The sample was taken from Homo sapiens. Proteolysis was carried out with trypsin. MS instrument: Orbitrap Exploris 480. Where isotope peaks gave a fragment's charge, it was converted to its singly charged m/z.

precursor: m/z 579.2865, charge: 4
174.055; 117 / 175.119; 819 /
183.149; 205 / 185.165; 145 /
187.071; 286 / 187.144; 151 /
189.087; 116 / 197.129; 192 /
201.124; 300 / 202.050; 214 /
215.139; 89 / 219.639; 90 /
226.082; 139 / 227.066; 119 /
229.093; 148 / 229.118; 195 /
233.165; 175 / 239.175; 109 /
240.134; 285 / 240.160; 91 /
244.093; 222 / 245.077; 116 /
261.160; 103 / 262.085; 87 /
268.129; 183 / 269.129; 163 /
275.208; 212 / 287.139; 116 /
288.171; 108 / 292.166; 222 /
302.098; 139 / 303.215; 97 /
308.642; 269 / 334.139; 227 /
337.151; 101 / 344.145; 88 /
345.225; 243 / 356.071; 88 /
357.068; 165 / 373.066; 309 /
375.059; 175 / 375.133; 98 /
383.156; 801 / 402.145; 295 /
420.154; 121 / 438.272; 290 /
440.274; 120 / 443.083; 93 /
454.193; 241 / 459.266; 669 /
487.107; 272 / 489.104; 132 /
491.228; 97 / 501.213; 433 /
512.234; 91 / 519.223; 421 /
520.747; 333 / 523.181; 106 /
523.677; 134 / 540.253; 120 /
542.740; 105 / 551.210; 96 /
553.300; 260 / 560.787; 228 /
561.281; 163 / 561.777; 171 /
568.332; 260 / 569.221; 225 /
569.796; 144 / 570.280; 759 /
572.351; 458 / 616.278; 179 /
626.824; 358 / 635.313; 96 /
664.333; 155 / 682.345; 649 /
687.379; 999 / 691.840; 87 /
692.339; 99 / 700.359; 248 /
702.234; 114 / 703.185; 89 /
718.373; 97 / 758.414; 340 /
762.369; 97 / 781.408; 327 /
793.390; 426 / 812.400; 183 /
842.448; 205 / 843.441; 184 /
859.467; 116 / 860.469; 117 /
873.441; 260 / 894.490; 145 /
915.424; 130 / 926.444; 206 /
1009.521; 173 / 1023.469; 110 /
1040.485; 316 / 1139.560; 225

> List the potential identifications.
C(cam)TGTVPIGEFLVNNEDGAHKR
Probability: 99%
Close rivals: none in contention

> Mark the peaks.
y1 (175.119) | int DGA (244.093) | b2 (262.085) | int EDG (302.098) | y2 (303.215) | int GEF (334.139) | b4-H2O (402.145) | b4 (420.154) | y3 (440.274) | a5 (491.228) | b5-H2O (501.213) | y9-NH3^2 (512.234) | b5 (519.223) | y9^2 (520.747) | y10-H2O^2 (561.281) | y5 (568.332) | y10^2 (570.280) | b6 (616.278) | y11^2 (626.824) | y12-NH3^2 (691.840) | y12-NH3^2 M+1 (692.339) | y12^2 (700.359) | y14^2 (793.390) | y7 (812.400) | b9 (915.424) | y8 (926.444) | y9-NH3 (1023.469) | y9 (1040.485) | y10 (1139.560)

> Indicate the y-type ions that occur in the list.
y1, y2, y3, y5, y7, y8, y9, y10, y11, y12 and y14.

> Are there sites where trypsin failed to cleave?
Yes, 1; the enzyme did not cut after K20.

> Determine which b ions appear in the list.
b2, b4, b5, b6 and b9.

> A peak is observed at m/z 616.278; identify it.
The signal at m/z 616.278 is annotated b6: the first 6 residues (CTGTVP), charge 1+.